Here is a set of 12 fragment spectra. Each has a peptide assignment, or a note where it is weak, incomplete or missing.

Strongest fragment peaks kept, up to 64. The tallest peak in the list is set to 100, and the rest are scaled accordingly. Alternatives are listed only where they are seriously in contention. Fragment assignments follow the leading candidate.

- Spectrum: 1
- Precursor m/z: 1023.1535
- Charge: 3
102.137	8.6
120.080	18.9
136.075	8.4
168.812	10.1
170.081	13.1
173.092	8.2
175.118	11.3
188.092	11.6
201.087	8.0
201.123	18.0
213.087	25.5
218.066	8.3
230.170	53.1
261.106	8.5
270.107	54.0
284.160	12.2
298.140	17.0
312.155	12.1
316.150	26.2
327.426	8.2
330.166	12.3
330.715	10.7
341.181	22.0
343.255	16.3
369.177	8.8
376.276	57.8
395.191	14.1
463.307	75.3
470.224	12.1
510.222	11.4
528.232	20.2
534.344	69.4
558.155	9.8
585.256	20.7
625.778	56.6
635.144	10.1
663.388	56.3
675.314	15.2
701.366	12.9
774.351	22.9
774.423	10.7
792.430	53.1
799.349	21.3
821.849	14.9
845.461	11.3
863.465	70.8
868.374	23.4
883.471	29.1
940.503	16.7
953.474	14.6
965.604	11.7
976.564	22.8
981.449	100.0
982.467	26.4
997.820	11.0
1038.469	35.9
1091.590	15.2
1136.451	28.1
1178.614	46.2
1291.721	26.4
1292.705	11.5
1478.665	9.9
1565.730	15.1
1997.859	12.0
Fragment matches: 376.276 (y1 +K(tmt)) | 463.307 (y2 +S) | 534.344 (y3 +A) | 663.388 (y4 +E) | 792.430 (y5 +E) | 863.465 (y6 +A) | 976.564 (y7 +I) | 1091.590 (y8 +D) | 1178.614 (y9 +S) | 343.255 (b1 +(tmt)-L) | 799.349 (b5) | 1136.451 (b8 +S(ph)IG) | 774.423 (y5-18) | 845.461 (y6-18) | 701.366 (b5-98) | 868.374 (b6-98) | 981.449 (b7-98) | 1038.469 (b8-98) | 173.092 (internal AE-28) | 201.087 (internal AE) | 201.123 (internal VT) | 213.087 (internal PD) | 270.107 (internal GPD) | 298.140 (internal DVT-18) | 312.155 (internal PDV) | 316.150 (internal DVT) | 330.166 (internal TDI) | 369.177 (internal GPDV) | 528.232 (internal PDVTD) | 230.170 (tag ion)
Candidate: (tmt)-LSS(ph)SDS(ph)IGPDVTDILSDIAEEASK(tmt)
Confidence: weak
Alternative assignments: (tmt)-LSSS(ph)DS(ph)IGPDVTDILSDIAEEASK(tmt) - very weak; (tmt)-LS(ph)SSDS(ph)IGPDVTDILSDIAEEASK(tmt) - very weak

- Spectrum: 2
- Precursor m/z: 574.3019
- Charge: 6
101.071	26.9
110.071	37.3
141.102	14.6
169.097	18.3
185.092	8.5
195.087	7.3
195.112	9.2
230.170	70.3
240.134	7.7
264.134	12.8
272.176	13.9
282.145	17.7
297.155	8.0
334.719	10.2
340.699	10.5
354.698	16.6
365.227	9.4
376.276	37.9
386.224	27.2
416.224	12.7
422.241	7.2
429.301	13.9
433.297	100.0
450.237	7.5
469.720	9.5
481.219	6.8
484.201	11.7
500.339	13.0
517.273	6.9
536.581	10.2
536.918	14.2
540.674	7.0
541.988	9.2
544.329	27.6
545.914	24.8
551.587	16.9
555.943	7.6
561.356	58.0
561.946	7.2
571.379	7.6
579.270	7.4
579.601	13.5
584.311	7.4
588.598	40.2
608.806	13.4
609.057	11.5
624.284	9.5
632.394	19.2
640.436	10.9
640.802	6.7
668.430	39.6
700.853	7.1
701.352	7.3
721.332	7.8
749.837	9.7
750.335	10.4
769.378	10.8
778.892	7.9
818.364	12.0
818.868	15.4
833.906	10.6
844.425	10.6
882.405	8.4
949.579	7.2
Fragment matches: 376.276 (y1 +K(tmt)) | 433.297 (y2 +G) | 561.356 (y3 +Q) | 632.394 (y4 +A) | 365.227 (y5^2+ +P) | 484.201 (b2 +(tmt)-SS(ph)) | 469.720 (b6^2+) | 624.284 (b9^2+ +PPD) | 721.332 (b11^2+ +GH) | 481.219 (b11^3+) | 749.837 (b12^2+ +G) | 818.364 (b13^2+ +H) | 545.914 (b13^3+) | 588.598 (b14^3+ +Q) | 544.329 (y3-17) | 386.224 (b2-98) | 700.853 (b12-98^2+) | 769.378 (b13-98^2+) | 141.102 (internal PA-28) | 169.097 (internal PA) | 185.092 (internal PS) | 195.087 (internal GH) | 195.112 (internal PP) | 240.134 (internal PAA) | 264.134 (internal PPS-18) | 282.145 (internal PPS) | 297.155 (internal QPA) | 429.301 (internal AK(tmt)) | 450.237 (internal PPSPA) | 500.339 (internal AAK(tmt)) | 571.379 (internal AAAK(tmt)) | 668.430 (internal PAAAK(tmt)) | 101.071 (imm(Q)) | 110.071 (imm(H)) | 230.170 (tag ion) | 701.352 (b12-98^2+ 13C) | 750.335 (b12^2+ 13C) | 818.868 (b13^2+ 13C)
Candidate: (tmt)-SS(ph)PSNRPPDGHGHQPAAAK(tmt)PPSPAQGK(tmt)
Confidence: moderate
Alternative assignments: (tmt)-S(ph)SPSNRPPDGHGHQPAAAK(tmt)PPSPAQGK(tmt) - very weak

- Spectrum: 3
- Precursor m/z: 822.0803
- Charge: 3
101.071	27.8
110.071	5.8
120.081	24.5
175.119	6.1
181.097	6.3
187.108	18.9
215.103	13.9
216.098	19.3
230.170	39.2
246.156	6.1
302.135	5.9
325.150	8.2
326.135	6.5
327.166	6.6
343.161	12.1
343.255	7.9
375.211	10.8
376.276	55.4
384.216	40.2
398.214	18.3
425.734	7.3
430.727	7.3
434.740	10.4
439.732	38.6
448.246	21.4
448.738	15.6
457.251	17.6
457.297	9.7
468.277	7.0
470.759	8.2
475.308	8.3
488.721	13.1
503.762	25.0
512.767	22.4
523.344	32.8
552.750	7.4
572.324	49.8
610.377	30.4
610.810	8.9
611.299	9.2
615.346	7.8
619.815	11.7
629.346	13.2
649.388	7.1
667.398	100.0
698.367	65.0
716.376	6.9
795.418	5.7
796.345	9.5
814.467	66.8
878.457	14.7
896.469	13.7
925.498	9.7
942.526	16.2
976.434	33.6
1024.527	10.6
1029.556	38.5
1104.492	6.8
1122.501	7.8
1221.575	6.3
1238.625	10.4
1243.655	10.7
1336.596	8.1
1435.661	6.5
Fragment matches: 376.276 (y1 +K(tmt)) | 523.344 (y2 +F) | 610.377 (y3 +S) | 667.398 (y4 +G) | 814.467 (y5 +F) | 942.526 (y6 +Q) | 1029.556 (y7 +S) | 1243.655 (y9 +DV) | 343.255 (b1 +(tmt)-L) | 457.297 (b3 +GG) | 572.324 (b4 +D) | 629.346 (b5 +G) | 796.345 (b6 +S(ph)) | 1122.501 (b9 +PTQ) | 1221.575 (b10 +V) | 1336.596 (b11 +D) | 1435.661 (b12 +V) | 649.388 (y4-18) | 925.498 (y6-17) | 698.367 (b6-98) | 795.418 (b7-98) | 896.469 (b8-98) | 976.434 (b8-18) | 1024.527 (b9-98) | 1104.492 (b9-18) | 1238.625 (b11-98) | 187.108 (internal VS) | 215.103 (internal VD) | 216.098 (internal SQ) | 302.135 (internal DVS) | 327.166 (internal PTQ) | 343.161 (internal QVD) | 101.071 (imm(Q)) | 120.081 (imm(F)) | 230.170 (tag ion)
Candidate: (tmt)-LGGDGS(ph)PTQVDVSQFGSFK(tmt)
Confidence: very strong

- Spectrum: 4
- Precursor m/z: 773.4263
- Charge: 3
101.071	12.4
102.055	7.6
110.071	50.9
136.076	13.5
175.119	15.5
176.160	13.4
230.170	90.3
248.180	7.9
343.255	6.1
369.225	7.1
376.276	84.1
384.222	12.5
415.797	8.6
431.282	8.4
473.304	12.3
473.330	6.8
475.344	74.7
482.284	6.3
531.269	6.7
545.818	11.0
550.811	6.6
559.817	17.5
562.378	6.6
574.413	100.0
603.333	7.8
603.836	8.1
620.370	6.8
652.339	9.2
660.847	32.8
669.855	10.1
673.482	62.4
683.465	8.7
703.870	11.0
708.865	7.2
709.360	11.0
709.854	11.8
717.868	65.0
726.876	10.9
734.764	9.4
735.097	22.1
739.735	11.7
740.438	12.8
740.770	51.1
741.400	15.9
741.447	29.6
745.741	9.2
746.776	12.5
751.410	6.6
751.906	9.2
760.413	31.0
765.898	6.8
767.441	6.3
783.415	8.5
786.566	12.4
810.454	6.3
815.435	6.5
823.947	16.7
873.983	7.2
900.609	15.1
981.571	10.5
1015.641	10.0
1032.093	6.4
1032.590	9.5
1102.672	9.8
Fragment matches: 376.276 (y1 +K(tmt)) | 475.344 (y2 +V) | 574.413 (y3 +V) | 673.482 (y4 +V) | 786.566 (y5 +L) | 900.609 (y6 +N) | 1015.641 (y7 +D) | 1102.672 (y8 +S) | 620.370 (y9^2+ +H) | 473.304 (b2 +(tmt)-SR) | 767.441 (b5-98) | 384.222 (b5-98^2+) | 981.571 (b7-98) | 531.269 (b7-18^2+) | 559.817 (b8-98^2+) | 603.333 (b9-98^2+) | 660.847 (b10-98^2+) | 717.868 (b11-98^2+) | 823.947 (b13-98^2+) | 740.770 (prec-98^3+) | 101.071 (imm(Q)) | 110.071 (imm(H)) | 230.170 (tag ion) | 603.836 (b9-98^2+ 13C)
Candidate: (tmt)-SRPQS(ph)LTHSDNLVVVK(tmt)
Confidence: strong

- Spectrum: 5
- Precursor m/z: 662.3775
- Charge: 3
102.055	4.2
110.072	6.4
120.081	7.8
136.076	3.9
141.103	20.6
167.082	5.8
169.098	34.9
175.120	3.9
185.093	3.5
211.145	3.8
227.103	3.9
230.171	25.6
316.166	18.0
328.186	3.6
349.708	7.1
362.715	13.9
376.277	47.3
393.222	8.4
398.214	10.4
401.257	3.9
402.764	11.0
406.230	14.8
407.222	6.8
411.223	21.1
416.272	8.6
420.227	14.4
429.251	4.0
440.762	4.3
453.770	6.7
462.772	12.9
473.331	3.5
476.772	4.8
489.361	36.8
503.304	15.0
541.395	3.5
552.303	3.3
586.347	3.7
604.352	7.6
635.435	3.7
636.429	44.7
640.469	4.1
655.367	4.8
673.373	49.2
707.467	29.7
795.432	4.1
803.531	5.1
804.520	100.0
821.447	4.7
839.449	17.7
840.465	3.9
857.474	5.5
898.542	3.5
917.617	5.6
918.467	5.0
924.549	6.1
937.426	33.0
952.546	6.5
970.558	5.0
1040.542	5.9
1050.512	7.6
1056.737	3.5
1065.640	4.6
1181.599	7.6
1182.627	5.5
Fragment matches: 376.277 (y1 +K(tmt)) | 489.361 (y2 +L) | 636.429 (y3 +F) | 707.467 (y4 +A) | 804.520 (y5 +P) | 402.764 (y5^2+) | 416.272 (b2 +(tmt)-SV) | 503.304 (b3 +S) | 604.352 (b4 +T) | 1181.599 (b9) | 586.347 (b4-18) | 673.373 (b5-98) | 937.426 (b7-18) | 1050.512 (b8-18) | 141.103 (internal PA-28) | 167.082 (internal PS-18) | 169.098 (internal PA) | 185.093 (internal PS) | 211.145 (internal LP) | 316.166 (internal PAF) | 429.251 (internal LPAF) | 120.081 (imm(F)) | 230.171 (tag ion)
Candidate: (tmt)-SVSTS(ph)PSILPAFLK(tmt)
Confidence: very strong

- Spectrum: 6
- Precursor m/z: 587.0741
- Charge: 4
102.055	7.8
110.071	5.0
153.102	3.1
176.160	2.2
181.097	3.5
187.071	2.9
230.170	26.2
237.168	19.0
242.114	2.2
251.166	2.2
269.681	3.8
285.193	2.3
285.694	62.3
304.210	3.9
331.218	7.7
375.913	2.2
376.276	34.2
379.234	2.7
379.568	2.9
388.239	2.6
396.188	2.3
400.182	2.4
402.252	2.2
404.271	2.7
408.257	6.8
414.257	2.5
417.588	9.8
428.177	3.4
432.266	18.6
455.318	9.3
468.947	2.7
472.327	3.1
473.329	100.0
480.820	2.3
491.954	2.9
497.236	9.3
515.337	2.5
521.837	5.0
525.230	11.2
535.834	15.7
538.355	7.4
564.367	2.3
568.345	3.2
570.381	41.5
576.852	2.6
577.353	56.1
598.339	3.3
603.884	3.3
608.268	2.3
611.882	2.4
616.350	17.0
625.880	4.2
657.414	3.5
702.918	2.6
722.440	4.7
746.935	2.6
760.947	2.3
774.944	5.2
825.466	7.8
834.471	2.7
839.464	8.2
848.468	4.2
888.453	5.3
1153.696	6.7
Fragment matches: 376.276 (y1 +K(tmt)) | 473.329 (y2 +P) | 237.168 (y2^2+) | 570.381 (y3 +P) | 285.694 (y3^2+) | 331.218 (b1 +(tmt)-T) | 432.266 (b2 +T) | 616.350 (b4 +PS) | 535.834 (b6^2+ +PK(tmt)) | 888.453 (b13^2+) | 455.318 (y2-18) | 825.466 (y6-18) | 414.257 (b2-18) | 598.339 (b4-18) | 1153.696 (b7-98) | 577.353 (b7-98^2+) | 625.880 (b8-98^2+) | 702.918 (b10-98^2+) | 774.944 (b12-98^2+) | 839.464 (b13-98^2+) | 404.271 (a2) | 187.071 (internal GE) | 242.114 (internal PGS) | 396.188 (internal PPGSG) | 428.177 (internal PGSGE) | 525.230 (internal PPGSGE) | 102.055 (imm(E)) | 230.170 (tag ion)
Candidate: (tmt)-TTPSPK(tmt)T(ph)PPGSGEPPK(tmt)
Confidence: very strong

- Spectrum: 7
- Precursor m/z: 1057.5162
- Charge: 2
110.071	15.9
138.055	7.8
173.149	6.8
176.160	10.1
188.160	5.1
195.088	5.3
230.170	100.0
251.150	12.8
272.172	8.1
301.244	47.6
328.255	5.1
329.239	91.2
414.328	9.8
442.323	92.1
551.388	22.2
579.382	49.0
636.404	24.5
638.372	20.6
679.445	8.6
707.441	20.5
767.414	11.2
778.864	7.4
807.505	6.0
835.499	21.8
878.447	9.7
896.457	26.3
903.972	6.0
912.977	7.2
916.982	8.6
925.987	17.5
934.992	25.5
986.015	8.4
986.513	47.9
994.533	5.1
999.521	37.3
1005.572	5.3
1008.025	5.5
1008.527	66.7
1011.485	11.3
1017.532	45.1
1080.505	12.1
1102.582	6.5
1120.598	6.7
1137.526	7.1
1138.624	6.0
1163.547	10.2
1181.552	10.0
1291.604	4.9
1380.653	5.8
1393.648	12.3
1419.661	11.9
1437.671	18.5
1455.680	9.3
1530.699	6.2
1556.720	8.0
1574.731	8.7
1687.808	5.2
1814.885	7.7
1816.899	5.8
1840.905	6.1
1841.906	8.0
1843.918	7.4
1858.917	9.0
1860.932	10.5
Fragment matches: 638.372 (y3 +K(tmt)DF) | 767.414 (y4 +E) | 896.457 (y5 +E) | 1011.485 (y6 +D) | 329.239 (b1 +(tmt)-V) | 442.323 (b2 +L) | 579.382 (b3 +H) | 636.404 (b4 +G) | 707.441 (b5 +A) | 835.499 (b6 +Q) | 878.447 (y5-18) | 1080.505 (y7-98) | 1181.552 (y8-98) | 1380.653 (y10-98) | 1437.671 (y11-98) | 1574.731 (y12-98) | 1687.808 (y13-98) | 1005.572 (b8-98) | 1120.598 (b9-98) | 1816.899 (b12-17) | 925.987 (b13-98^2+) | 301.244 (a1) | 414.328 (a2) | 551.388 (a3) | 679.445 (a5) | 807.505 (a6) | 1008.527 (prec-98^2+) | 195.088 (internal HG) | 251.150 (internal LH) | 110.071 (imm(H)) | 230.170 (tag ion)
Candidate: (tmt)-VLHGAQTS(ph)DEEK(tmt)DF
Confidence: strong

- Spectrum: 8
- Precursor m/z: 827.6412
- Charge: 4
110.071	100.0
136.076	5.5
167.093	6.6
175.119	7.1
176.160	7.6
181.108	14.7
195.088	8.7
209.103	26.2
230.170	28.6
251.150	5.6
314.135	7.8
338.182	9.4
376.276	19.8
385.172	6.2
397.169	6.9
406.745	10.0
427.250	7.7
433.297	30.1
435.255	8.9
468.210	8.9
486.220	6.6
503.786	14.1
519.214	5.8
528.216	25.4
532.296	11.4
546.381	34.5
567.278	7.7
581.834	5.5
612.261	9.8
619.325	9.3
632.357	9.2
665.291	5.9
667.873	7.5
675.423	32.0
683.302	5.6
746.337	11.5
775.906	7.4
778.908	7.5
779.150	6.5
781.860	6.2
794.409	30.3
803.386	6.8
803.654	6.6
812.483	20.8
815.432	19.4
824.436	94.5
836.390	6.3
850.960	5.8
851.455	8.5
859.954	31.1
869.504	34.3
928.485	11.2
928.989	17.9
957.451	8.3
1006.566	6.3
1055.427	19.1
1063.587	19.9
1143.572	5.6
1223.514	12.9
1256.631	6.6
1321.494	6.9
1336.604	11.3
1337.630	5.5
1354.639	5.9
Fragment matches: 376.276 (y1 +K(tmt)) | 433.297 (y2 +G) | 546.381 (y3 +L) | 675.423 (y4 +E) | 812.483 (y5 +H) | 406.745 (y5^2+) | 869.504 (y6 +G) | 435.255 (y6^2+) | 1006.566 (y7 +H) | 503.786 (y7^2+) | 1063.587 (y8 +G) | 532.296 (y8^2+) | 581.834 (y9^2+ +V) | 632.357 (y10^2+ +T) | 667.873 (y11^2+ +A) | 775.906 (y13^2+ +SE) | 824.436 (y14^2+ +P) | 859.954 (y15^2+ +A) | 928.485 (y16^2+ +H) | 619.325 (y16^3+) | 397.169 (b1 +(tmt)-S(ph)) | 612.261 (b3 +QS) | 683.302 (b4 +A) | 815.432 (y14-18^2+) | 427.250 (b2-98) | 665.291 (b4-18) | 1055.427 (b8-98) | 1321.494 (b10-18) | 746.337 (b12-98^2+) | 781.860 (b13-98^2+) | 167.093 (internal GH-28) | 181.108 (internal HA-28) | 195.088 (internal GH) | 209.103 (internal HA) | 251.150 (internal IH) | 314.135 (internal PSE) | 338.182 (internal SIH) | 385.172 (internal APSE) | 486.220 (internal PSEAT) | 110.071 (imm(H)) | 230.170 (tag ion) | 928.989 (y16^2+ 13C)
Candidate: (tmt)-S(ph)QSAS(ph)STDVSIHAPSEATVGHGHELGK(tmt)
Confidence: weak
Alternative assignments: (tmt)-S(ph)QSASS(ph)TDVSIHAPSEATVGHGHELGK(tmt) - very weak; (tmt)-S(ph)QSASST(ph)DVSIHAPSEATVGHGHELGK(tmt) - very weak; (tmt)-S(ph)QS(ph)ASSTDVSIHAPSEATVGHGHELGK(tmt) - very weak

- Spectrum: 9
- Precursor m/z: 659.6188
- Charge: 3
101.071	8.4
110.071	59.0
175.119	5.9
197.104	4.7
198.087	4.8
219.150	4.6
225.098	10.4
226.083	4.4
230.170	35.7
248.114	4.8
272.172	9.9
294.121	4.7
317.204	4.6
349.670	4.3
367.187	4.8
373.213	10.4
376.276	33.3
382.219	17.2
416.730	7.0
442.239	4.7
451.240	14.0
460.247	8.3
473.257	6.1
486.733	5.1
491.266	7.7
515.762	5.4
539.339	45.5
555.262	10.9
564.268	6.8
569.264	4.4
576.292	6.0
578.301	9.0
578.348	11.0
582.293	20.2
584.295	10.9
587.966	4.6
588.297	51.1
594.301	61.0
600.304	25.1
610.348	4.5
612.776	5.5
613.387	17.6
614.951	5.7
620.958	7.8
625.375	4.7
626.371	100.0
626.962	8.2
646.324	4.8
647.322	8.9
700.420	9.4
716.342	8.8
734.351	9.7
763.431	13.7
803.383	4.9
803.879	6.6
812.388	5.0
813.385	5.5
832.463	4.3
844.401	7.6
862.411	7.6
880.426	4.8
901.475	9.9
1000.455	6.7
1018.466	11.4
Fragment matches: 376.276 (y1 +K(tmt)) | 539.339 (y2 +Y) | 626.371 (y3 +S) | 763.431 (y4 +H) | 382.219 (y4^2+) | 317.204 (b1 +(tmt)-S) | 491.266 (b3 +SS) | 578.301 (b4 +S) | 373.213 (y4-18^2+) | 416.730 (y5-98^2+) | 460.247 (y6-98^2+) | 473.257 (b3-18) | 647.322 (b5-98) | 734.351 (b6-98) | 862.411 (b7-98) | 626.962 (prec-98^3+) | 197.104 (internal HS-28) | 225.098 (internal HS) | 101.071 (imm(Q)) | 110.071 (imm(H)) | 230.170 (tag ion)
Candidate: (tmt)-SSSSS(ph)SQSS(ph)HSYK(tmt)
Confidence: weak
Alternative assignments: (tmt)-SSSSSS(ph)QSS(ph)HSYK(tmt) - very weak; (tmt)-SSSSSSQS(ph)S(ph)HSYK(tmt) - very weak; (tmt)-SSSSS(ph)SQS(ph)SHSYK(tmt) - very weak

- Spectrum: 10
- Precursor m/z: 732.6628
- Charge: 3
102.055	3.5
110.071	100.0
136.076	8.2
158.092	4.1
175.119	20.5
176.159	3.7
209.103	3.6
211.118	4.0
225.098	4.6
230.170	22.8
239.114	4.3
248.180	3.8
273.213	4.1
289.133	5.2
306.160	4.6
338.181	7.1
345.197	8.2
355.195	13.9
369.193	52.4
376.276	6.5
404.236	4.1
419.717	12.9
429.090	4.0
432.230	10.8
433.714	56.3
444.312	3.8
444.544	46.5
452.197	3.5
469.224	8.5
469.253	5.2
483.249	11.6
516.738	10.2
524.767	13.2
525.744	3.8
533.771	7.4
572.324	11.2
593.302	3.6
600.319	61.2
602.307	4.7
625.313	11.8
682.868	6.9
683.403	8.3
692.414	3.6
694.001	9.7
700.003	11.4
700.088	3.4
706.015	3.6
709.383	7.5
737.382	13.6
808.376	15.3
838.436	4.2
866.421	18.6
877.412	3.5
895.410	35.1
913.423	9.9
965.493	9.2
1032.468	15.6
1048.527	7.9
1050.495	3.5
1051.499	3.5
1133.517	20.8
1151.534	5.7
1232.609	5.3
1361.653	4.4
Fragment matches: 175.119 (y1 +R) | 306.160 (y2 +M) | 469.224 (y3 +Y) | 625.313 (y5 +GV) | 345.197 (b1 +(tmt)-D) | 432.230 (b2 +S) | 600.319 (b4 +PA) | 737.382 (b5 +H) | 369.193 (b5^2+) | 866.421 (b6 +E) | 433.714 (b6^2+) | 965.493 (b7 +V) | 483.249 (b7^2+) | 533.771 (b8^2+ +T) | 602.307 (b9^2+ +H) | 158.092 (y1-17) | 289.133 (y2-17) | 452.197 (y3-17) | 808.376 (y7-98) | 895.410 (y8-98) | 1032.468 (y9-98) | 516.738 (y9-98^2+) | 1133.517 (y10-98) | 877.412 (y16-98^2+) | 1048.527 (b8-18) | 524.767 (b8-18^2+) | 593.302 (b9-18^2+) | 404.236 (a2) | 572.324 (a4) | 709.383 (a5) | 700.003 (prec-98^3+) | 209.103 (internal AH) | 211.118 (internal TH-28) | 225.098 (internal HS) | 239.114 (internal TH) | 338.181 (internal VTH) | 102.055 (imm(E)) | 110.071 (imm(H)) | 136.076 (imm(Y)) | 230.170 (tag ion)
Candidate: (tmt)-DSPAHEVTHSNS(ph)GVYMR
Confidence: very strong

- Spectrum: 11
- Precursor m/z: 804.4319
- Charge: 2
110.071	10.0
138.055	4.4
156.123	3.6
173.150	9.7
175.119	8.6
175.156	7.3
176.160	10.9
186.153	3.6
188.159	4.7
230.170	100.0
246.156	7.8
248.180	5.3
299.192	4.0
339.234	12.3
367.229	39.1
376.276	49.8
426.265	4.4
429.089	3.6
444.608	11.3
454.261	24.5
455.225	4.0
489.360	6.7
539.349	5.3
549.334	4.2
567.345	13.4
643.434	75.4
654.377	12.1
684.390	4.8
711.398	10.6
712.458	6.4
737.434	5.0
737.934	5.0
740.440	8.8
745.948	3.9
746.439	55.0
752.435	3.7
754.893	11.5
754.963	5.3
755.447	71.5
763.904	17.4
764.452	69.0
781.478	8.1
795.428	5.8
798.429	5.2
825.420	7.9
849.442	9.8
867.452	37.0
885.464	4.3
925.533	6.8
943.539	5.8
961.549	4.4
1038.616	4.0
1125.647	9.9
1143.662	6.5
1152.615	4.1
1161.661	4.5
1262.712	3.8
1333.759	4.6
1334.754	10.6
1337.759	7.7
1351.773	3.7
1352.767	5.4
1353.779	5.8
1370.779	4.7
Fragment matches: 376.276 (y1 +K(tmt)) | 489.360 (y2 +I) | 643.434 (y4 +PG) | 367.229 (b1 +(tmt)-H) | 454.261 (b2 +S) | 567.345 (b3 +L) | 654.377 (b4 +S) | 711.398 (b5 +G) | 798.429 (b6 +S) | 712.458 (y5-98) | 943.539 (y8-98) | 1143.662 (y10-98) | 549.334 (b3-18) | 867.452 (b7-98) | 339.234 (a1) | 426.265 (a2) | 539.349 (a3) | 755.447 (prec-98^2+) | 795.428 (prec-18^2+) | 110.071 (imm(H)) | 230.170 (tag ion)
Candidate: (tmt)-HSLSGSS(ph)PGIK(tmt)
Confidence: very strong

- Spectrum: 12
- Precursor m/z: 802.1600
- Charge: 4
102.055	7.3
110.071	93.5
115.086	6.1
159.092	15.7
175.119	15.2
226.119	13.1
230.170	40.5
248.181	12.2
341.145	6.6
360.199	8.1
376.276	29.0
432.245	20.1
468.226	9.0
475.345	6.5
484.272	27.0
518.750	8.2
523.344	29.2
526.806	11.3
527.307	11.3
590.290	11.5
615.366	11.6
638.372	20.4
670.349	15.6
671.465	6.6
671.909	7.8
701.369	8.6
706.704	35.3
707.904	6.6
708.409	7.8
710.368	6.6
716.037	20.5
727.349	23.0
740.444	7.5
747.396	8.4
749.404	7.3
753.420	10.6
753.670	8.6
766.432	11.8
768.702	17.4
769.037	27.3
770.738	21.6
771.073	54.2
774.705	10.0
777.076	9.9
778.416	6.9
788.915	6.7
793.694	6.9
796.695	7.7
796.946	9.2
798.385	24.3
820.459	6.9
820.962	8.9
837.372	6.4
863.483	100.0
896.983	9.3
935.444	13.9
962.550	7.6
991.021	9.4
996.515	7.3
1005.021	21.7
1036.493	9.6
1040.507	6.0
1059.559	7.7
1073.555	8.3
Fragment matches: 376.276 (y1 +K(tmt)) | 523.344 (y2 +F) | 638.372 (y3 +D) | 766.432 (y4 +Q) | 863.483 (y5 +P) | 432.245 (y5^2+) | 962.550 (y6 +V) | 615.366 (b7^2+) | 671.909 (b8^2+ +L) | 740.444 (b9^2+ +H) | 749.404 (y4-17) | 896.983 (b12-98^2+) | 1005.021 (b14-98^2+) | 1073.555 (b15-98^2+) | 341.145 (internal PQD) | 102.055 (imm(E)) | 110.071 (imm(H)) | 230.170 (tag ion)
Candidate: (tmt)-K(tmt)EIQNGTLHES(ph)DSEHVPQDFK(tmt)
Confidence: strong
Alternative assignments: (tmt)-K(tmt)EIQNGTLHESDS(ph)EHVPQDFK(tmt) - very weak

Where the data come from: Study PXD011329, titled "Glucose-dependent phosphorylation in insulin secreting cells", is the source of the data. Source organism: Rattus norvegicus. RIPA lysis, TCEP reduction, iodoacetamide alkylation, methanol/chloroform precipitation, trypsin/LysC digestion, TMT10plex labelling and pooling, TiO2 phosphopeptide enrichment; nano RP-LC MS/MS on an LTQ Orbitrap Elite with C18 PepMap columns. Protease: trypsin. Acquisition instrument: LTQ Orbitrap Elite.